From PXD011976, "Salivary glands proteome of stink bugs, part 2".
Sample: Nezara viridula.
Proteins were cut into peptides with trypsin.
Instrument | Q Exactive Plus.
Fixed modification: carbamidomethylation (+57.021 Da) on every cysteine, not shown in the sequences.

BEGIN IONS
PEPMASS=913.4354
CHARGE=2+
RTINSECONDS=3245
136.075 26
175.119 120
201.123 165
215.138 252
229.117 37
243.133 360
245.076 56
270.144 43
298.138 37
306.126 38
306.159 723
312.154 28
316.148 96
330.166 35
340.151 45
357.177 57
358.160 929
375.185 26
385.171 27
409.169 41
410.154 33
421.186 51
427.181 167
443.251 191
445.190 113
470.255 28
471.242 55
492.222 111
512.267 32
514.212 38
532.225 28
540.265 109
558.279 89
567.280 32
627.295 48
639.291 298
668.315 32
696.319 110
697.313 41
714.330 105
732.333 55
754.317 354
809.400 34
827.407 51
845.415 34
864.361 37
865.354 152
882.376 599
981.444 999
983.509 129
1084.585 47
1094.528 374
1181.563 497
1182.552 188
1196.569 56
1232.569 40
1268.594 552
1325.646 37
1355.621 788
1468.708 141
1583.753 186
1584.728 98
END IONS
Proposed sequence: LEDLSSSIVQDFADMR (prob. 0.99)
Formula: C77H124N20O29S; Calculated mass: 1824.8564 Da; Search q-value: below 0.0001; Source protein: GOLD domain-containing protein (NEZAVI_LOCUS4080, A0A9P0EE29); Taxon: Nezara viridula; Order taken from the database: L1-E2
Annotated peaks: 175.119 y1, 201.123 internal-LS, 215.138 a2, 229.117 internal-DL, 243.133 b2, 245.076 internal-ED, 298.138 internal-DLS-H2O, 306.159 y2, 316.148 internal-DLS, 330.166 a3, 340.151 b3-H2O, 358.160 b3, 375.185 internal-LSSS, 421.186 y3, 443.251 a4, 445.190 internal-EDLS, 471.242 b4, 492.222 y4, 540.265 b5-H2O, 558.279 b5, 627.295 b6-H2O, 639.291 y5, 714.330 b7-H2O, 732.333 b7, 754.317 y6, 827.407 b8-H2O, 845.415 b8, 864.361 y7-H2O, 865.354 y7-NH3, 882.376 y7, 981.444 y8, 1094.528 y9, 1181.563 y10, 1268.594 y11, 1355.621 y12, 1468.708 y13